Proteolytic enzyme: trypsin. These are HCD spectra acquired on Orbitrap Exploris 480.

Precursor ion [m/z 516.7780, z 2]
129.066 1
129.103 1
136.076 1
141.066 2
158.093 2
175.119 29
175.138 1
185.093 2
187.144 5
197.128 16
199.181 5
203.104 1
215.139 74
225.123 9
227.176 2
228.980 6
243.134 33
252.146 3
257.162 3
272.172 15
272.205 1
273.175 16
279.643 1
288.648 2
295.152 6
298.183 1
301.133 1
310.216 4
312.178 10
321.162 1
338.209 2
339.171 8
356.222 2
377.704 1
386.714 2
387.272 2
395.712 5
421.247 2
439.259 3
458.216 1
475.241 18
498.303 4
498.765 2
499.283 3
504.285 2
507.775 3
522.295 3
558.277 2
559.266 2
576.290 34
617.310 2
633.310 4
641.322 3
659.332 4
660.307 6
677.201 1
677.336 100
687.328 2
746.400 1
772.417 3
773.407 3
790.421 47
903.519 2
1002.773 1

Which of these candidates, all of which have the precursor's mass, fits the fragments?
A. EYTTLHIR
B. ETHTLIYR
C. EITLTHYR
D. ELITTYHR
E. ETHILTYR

It's D: ELITTYHR. b and y ions matched: 2 for A, 2 for B, 8 for C, 11 for D and 2 for E.

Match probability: 99%
Identified fragments: 136.076 = imm Y | 158.093 = y(1)-NH3 | 175.119 = y(1) | 185.093 = internal TT-H2O | 199.181 = internal LI-CO | 203.104 = internal TT | 215.139 = a(2) | 225.123 = b(2)-H2O | 227.176 = internal LI | 243.134 = b(2) | 279.643 = y(4)-H2O^2 | 288.648 = y(4)^2 | 295.152 = y(2)-NH3 | 312.178 = y(2) | 338.209 = b(3)-H2O | 339.171 = y(5)^2 | 356.222 = b(3) | 395.712 = y(6)^2 | 439.259 = b(4)-H2O | 458.216 = y(3)-NH3 | 475.241 = y(3) | 507.775 = p-H2O^2 | 558.277 = y(4)-H2O | 559.266 = y(4)-NH3 | 576.290 = y(4) | 659.332 = y(5)-H2O | 660.307 = y(5)-NH3 | 677.336 = y(5) | 772.417 = y(6)-H2O | 790.421 = y(6)